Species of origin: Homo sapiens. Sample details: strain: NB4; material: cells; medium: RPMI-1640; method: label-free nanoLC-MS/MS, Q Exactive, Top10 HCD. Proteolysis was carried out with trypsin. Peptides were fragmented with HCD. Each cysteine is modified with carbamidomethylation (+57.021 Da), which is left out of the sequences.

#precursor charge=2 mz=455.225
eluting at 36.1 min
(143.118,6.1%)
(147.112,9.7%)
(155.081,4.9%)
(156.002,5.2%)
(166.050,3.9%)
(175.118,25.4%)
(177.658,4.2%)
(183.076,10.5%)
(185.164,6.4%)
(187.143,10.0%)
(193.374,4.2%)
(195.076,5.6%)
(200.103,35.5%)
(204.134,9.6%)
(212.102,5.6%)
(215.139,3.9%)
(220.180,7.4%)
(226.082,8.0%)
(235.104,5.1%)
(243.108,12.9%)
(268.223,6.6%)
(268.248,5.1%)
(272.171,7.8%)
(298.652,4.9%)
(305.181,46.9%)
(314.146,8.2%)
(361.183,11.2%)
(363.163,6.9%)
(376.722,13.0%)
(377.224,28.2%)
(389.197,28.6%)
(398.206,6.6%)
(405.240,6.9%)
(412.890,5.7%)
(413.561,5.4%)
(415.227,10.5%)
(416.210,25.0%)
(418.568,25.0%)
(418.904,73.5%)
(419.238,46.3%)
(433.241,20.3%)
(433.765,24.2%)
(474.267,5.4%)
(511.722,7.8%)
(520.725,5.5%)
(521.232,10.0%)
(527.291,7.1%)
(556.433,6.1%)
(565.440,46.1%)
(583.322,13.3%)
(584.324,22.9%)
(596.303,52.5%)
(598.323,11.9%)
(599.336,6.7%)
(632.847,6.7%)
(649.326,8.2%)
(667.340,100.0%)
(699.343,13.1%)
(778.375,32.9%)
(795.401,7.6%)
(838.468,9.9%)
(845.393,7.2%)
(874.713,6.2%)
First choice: (+43.01)-AQAYQTGK
Conf.: firm
Chemical formula: C38H60N12O14 | Share of listed intensity explained: 40% | Bond coverage: 7 of 7 | Observed mass: 908.435 Da | Stretches of unproven order: none
Peaks accounted for:
(143.118,6.1%) = none
(147.112,9.7%) = y1+
(155.081,4.9%) = none
(156.002,5.2%) = none
(166.050,3.9%) = none
(175.118,25.4%) = none
(177.658,4.2%) = none
(183.076,10.5%) = none
(185.164,6.4%) = none
(187.143,10.0%) = none
(193.374,4.2%) = none
(195.076,5.6%) = none
(200.103,35.5%) = none
(204.134,9.6%) = y2+
(212.102,5.6%) = none
(215.139,3.9%) = none
(220.180,7.4%) = none
(226.082,8.0%) = b2-NH3+
(235.104,5.1%) = none
(243.108,12.9%) = b2+
(268.223,6.6%) = none
(268.248,5.1%) = none
(272.171,7.8%) = none
(298.652,4.9%) = y5++
(305.181,46.9%) = y3+
(314.146,8.2%) = b3+
(361.183,11.2%) = none
(363.163,6.9%) = int(QAY)
(376.722,13.0%) = none
(377.224,28.2%) = none
(389.197,28.6%) = y7-H2O++
(398.206,6.6%) = y7++
(405.240,6.9%) = none
(412.890,5.7%) = none
(413.561,5.4%) = none
(415.227,10.5%) = y4-H2O+
(416.210,25.0%) = y4-NH3+
(418.568,25.0%) = none
(418.904,73.5%) = none
(419.238,46.3%) = none
(433.241,20.3%) = y4+
(433.765,24.2%) = none
(474.267,5.4%) = none
(511.722,7.8%) = none
(520.725,5.5%) = none
(521.232,10.0%) = none
(527.291,7.1%) = none
(556.433,6.1%) = none
(565.440,46.1%) = none
(583.322,13.3%) = none
(584.324,22.9%) = none
(596.303,52.5%) = y5+
(598.323,11.9%) = none
(599.336,6.7%) = none
(632.847,6.7%) = none
(649.326,8.2%) = y6-H2O+
(667.340,100.0%) = y6+
(699.343,13.1%) = none
(778.375,32.9%) = y7-NH3+
(795.401,7.6%) = y7+
(838.468,9.9%) = none
(845.393,7.2%) = none
(874.713,6.2%) = none